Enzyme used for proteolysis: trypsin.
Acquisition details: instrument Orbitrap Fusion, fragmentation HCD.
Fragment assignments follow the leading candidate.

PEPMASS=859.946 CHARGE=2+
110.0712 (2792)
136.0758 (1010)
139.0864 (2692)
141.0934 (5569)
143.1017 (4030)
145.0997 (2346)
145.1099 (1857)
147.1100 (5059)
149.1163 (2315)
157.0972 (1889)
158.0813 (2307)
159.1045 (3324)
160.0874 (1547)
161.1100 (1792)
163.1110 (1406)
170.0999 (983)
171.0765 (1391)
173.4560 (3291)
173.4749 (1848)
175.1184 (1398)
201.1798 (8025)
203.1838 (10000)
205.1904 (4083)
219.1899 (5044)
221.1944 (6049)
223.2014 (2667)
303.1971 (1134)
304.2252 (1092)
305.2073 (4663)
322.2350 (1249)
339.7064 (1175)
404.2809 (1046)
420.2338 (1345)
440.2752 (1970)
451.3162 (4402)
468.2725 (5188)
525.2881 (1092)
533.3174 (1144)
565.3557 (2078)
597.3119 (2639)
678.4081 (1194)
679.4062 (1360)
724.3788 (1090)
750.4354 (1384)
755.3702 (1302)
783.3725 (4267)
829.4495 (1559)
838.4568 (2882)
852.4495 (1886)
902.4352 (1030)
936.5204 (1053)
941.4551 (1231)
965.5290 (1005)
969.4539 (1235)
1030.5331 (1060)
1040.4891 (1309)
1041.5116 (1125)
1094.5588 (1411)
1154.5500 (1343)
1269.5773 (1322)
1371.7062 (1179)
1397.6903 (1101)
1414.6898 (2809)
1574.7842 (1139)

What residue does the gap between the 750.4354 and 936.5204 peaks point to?
Spacing 186.0850 -> tryptophan (W), residue mass 186.0793.

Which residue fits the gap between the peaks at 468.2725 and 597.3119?
A difference of 129.0394 is observed; it matches glutamate (E), residue mass 129.0426.

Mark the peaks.
  136.0758 imm Y
  440.2752 a1
  451.3162 y1
  468.2725 b1
  565.3557 y2
  597.3119 b2
  679.4062 y3
  750.4354 y4
  783.3725 b4
  936.5204 y5
  941.4551 a5
  969.4539 b5
  1040.4891 b6
  1154.5500 b7

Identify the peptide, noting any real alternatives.
(itraq8)-YEGEWANNK(itraq8) (confident, 99%)